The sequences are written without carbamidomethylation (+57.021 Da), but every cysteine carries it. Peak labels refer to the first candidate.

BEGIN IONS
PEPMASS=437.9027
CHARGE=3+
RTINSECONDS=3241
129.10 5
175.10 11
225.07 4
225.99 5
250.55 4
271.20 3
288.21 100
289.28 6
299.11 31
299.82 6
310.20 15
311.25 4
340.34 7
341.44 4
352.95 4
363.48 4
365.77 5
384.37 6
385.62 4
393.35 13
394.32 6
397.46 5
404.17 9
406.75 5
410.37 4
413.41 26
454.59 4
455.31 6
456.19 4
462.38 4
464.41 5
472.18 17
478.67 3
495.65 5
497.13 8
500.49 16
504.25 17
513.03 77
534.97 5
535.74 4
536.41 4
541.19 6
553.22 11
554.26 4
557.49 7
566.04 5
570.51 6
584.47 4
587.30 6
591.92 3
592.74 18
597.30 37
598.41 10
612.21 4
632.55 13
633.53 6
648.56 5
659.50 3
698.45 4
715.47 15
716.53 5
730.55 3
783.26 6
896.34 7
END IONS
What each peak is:
| m/z | ion |
|---|---|
| 175.10 | y(1) |
| 271.20 | y(2)-NH3 |
| 288.21 | y(2) |
| 299.11 | y(5)++ |
| 406.75 | b(7)++ |
| 472.18 | b(4) |
| 513.03 | b(9)++ |
| 587.30 | b(5) |
| 592.74 | y(10)++ |
| 597.30 | y(5) |
| 598.41 | y(5) M+1 |
| 715.47 | b(6) |
| 716.53 | b(6) M+1 |
Rank 1: KLDDDKPPDIR
Confidence in the match: 0.99
Runners-up: -
Mods: none; Formula: C56H94N16O20; Calculated mass: 1310.6830 Da; Mass error: +2.5 ppm; Share of listed intensity explained: 50%; Bond coverage: 7 of 10; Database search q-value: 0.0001; Protein: PHD finger protein 24 (PHF24, E1BJ48); Species: Bos taurus; Neutral mass: 1310.686 Da; Residues the ladder does not order: L2-D4, P8-D9

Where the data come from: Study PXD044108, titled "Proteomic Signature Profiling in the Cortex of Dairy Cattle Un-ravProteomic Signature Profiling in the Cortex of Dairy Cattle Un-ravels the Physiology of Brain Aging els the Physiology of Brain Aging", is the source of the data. This sample is of Bos taurus origin. The sample: material: brain cortex; health: healthy; treatment: adult (7-12 years). Digested with trypsin. How were the spectra acquired? On LTQ Orbitrap, using CID. Fragment m/z values are accurate only to about 0.5.